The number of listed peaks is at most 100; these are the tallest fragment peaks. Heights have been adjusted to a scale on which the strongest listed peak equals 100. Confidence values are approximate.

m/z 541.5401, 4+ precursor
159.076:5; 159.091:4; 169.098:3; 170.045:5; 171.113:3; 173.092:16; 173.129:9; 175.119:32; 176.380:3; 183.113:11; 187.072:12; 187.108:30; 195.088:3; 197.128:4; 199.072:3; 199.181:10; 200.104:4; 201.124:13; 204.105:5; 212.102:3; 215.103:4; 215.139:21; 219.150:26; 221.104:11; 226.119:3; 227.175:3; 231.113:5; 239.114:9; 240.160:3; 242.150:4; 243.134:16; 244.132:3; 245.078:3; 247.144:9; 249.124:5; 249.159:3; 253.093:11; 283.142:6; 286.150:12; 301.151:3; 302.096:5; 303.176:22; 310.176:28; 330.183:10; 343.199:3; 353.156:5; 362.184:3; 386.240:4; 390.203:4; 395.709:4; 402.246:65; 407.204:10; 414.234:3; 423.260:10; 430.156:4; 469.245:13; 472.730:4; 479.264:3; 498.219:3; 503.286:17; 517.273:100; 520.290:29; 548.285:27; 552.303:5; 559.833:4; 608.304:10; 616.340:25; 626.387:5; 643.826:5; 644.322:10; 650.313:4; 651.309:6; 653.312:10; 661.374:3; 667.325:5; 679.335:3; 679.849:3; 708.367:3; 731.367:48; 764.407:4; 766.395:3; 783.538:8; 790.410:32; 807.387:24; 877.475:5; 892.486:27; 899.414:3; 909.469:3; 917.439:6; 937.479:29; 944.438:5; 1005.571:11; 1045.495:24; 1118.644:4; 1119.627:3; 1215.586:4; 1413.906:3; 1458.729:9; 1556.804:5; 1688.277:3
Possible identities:
1) KIGDIVHELLQGEDVDVQR, very strong, 99%
PTMs: none | Molecular formula: C93H155N27O32 | Calculated monoisotopic mass: 2162.1331 Da | Mass error: -0.9 ppm | Intensity explained: 39% | Residues whose order the peaks leave open: K1-D4, I5-V6, H7-E8, G12-E13
Identified fragments:
175.119  y1
286.150  y2-NH3
302.096  GED internal
303.176  y2
386.240  a4
402.246  y3
414.234  b4
430.156  QGED internal
479.264  IVHE internal
503.286  b9++
517.273  y4
559.833  b10++
616.340  y5
626.387  b6
731.367  y6
892.486  b8
899.414  y8-H2O
917.439  y8
1005.571  b9
1045.495  y9

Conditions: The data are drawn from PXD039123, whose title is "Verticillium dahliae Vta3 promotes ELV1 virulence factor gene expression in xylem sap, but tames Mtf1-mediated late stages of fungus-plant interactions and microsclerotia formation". Material from Verticillium dahliae JR2 was analysed. Cleaved with trypsin. Spectra were acquired on Q Exactive HF. Charge deconvolution was applied to those fragments whose charge was readable.